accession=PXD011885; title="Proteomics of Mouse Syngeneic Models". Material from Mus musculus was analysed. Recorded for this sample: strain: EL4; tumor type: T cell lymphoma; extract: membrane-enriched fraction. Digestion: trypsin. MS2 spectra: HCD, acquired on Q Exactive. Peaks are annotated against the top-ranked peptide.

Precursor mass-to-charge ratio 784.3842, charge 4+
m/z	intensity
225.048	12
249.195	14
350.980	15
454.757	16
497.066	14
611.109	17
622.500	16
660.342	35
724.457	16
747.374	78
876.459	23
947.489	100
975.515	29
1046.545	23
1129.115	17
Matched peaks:
m/z 660.342: y6
m/z 747.374: y7
m/z 947.489: y9
m/z 1046.545: y10
Top candidate: MGMEAVMALLEATPDTPAC[+57.0215]VVSLSGNQSVR [60%] or none of these [40%]
Neutral mass: 3133.508 Da